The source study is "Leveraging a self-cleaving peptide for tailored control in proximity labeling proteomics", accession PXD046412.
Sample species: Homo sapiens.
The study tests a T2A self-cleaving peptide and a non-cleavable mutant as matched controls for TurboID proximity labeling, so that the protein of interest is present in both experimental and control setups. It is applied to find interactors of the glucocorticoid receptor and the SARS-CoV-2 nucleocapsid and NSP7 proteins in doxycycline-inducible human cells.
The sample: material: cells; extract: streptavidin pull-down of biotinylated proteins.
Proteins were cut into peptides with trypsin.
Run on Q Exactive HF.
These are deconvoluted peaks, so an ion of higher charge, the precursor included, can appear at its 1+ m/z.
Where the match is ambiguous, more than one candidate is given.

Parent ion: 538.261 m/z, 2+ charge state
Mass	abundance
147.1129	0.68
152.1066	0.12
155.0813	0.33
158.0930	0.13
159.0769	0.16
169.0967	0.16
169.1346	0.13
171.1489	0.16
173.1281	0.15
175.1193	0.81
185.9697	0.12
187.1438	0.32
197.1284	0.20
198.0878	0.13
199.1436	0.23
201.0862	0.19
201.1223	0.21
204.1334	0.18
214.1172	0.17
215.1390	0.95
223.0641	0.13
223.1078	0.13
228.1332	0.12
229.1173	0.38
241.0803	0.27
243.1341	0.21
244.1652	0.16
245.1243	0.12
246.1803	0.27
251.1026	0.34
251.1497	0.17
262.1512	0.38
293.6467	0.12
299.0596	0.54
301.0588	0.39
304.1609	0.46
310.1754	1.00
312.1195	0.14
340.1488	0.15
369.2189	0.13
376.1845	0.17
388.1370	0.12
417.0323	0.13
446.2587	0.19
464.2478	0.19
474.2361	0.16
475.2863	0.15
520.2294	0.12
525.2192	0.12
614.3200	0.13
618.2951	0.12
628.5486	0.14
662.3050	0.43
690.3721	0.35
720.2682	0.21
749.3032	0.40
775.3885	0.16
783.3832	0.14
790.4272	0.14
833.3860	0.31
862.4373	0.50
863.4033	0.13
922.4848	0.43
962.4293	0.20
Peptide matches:
1. LEEEEAEVK (prob. 95%)
PTMs: none; Chemical formula: C45H74N10O20; Theoretical neutral mass: 1074.5081 Da; Cleavages seen: 5 of 8; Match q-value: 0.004; Protein: Bromodomain-containing protein 8 (BRD8, Q9H0E9); Taxon: Homo sapiens; Observed mass: 1074.507 Da; Residues whose order the peaks leave open: A6-E7
Assigned peaks: 147.1129: y1, 215.1390: a2, 243.1341: b2, 246.1803: y2, 446.2587: y4, 833.3860: y7, 962.4293: y8